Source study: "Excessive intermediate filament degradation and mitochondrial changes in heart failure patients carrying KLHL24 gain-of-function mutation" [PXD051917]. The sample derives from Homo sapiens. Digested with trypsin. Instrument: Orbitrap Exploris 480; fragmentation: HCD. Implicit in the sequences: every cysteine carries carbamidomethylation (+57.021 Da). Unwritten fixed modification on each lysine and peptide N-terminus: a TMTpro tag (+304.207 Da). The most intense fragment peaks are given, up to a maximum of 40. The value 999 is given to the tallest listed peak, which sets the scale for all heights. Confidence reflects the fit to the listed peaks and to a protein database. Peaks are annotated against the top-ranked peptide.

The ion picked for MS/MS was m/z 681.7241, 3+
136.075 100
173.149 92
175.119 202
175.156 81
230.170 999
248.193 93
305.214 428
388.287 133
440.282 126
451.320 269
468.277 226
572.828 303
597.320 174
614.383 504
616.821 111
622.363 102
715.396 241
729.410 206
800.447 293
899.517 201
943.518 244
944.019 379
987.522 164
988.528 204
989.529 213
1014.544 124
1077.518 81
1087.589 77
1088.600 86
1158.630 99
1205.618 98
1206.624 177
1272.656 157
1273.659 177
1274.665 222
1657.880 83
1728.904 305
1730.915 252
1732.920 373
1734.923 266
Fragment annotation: y1 +K = 451.32, y2 +Y = 614.38, y3 +D = 729.41, y4 +A = 800.45, y5 +V = 899.52, y6 +D = 1014.54, b1 +Y = 468.28, b2 +E = 597.32, b4^2 +KD = 572.83, b5^2 +V = 622.36, b7^2 +AD = 715.40, a1 = 440.28, immonium Y = 136.08, cleaved tag = 305.21
Top hit: YEKDVADYK (prob. 99%)
Chemical formula: C75[13C]21H150N14[15N]6O27
Matched intensity: 38%
Bonds covered: 8 of 8
From protein: High mobility group protein B3 (HMGB3, O15347)
Protein positions: 153-161